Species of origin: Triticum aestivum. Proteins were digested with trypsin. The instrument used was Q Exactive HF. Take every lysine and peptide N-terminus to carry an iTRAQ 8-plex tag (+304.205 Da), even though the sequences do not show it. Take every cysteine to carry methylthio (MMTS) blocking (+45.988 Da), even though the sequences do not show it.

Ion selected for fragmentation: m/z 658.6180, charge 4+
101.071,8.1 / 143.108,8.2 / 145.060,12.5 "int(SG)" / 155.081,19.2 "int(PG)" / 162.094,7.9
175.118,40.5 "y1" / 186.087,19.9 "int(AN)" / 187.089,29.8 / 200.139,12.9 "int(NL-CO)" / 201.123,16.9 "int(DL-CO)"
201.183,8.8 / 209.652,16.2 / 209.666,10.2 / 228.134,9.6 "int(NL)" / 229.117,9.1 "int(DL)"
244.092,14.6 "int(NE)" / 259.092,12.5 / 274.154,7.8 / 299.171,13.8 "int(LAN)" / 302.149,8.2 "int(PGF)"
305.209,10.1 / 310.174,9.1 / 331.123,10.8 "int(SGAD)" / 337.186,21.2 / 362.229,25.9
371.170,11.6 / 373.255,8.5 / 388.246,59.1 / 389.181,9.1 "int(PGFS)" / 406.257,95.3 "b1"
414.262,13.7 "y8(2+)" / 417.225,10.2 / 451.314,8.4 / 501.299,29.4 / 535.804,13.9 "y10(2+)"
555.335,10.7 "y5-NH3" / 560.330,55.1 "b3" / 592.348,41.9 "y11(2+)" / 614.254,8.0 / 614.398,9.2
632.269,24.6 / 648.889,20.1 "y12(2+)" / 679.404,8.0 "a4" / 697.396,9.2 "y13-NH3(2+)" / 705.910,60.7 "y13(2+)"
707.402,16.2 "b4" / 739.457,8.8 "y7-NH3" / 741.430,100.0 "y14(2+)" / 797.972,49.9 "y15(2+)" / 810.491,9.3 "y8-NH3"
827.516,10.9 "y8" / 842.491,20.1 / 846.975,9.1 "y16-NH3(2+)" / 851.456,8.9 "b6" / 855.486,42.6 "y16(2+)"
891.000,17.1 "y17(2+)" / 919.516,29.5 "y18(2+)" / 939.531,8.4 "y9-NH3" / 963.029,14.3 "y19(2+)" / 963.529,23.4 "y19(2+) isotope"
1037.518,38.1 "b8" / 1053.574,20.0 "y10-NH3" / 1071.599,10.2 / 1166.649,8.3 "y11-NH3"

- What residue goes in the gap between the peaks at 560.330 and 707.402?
  The spacing comes out at 147.072. That corresponds to phenylalanine (F), residue mass 147.068.

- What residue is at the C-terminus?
  Arginine, symbol R.

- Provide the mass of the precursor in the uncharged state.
  The expression (m/z − 1.00728) × 4 evaluates to 2630.443 Da.

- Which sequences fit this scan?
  {"TPGFSGADLANLLNEAAILAGRR": "high, 99%"}